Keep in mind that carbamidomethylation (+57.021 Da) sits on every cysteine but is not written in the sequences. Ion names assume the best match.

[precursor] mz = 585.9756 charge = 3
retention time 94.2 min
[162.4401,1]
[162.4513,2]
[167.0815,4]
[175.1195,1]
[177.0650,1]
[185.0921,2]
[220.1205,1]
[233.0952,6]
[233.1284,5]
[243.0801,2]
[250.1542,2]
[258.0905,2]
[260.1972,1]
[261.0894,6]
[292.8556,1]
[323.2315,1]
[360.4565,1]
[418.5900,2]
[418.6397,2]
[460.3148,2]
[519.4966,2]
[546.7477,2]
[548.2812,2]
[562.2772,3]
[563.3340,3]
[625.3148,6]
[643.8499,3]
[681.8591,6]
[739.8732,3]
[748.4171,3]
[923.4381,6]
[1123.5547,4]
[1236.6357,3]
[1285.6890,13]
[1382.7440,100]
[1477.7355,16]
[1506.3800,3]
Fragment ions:
* 167.08 = int. SP-H2O
* 185.09 = int. SP
* 233.10 = a2
* 243.08 = b2-H2O
* 258.09 = int. PC
* 260.20 = y2
* 261.09 = b2
* 460.31 = y4
* 563.33 = y10 2+
* 748.42 = y13 2+
* 1285.69 = y11
* 1382.74 = y12
Top candidate: EMLPCLSPRPDSLIK, 90%
Mods: only the fixed ones | Formula: C76H130N20O23S2 | Share of listed intensity explained: 66% | Cleavages seen: 6 of 14 | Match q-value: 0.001 | Neutral mass: 1754.905 Da | Order not shown by the fragments: E1-M2, L6-D11, S12-L13, I14-K15

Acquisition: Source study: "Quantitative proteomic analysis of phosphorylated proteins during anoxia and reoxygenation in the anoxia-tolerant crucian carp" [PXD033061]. organism=Carassius carassius. Sample conditions: material: brain; extract: phosphopeptides (TiO2 enrichment). The peptides result from digestion with trypsin. MS instrument: Q Exactive.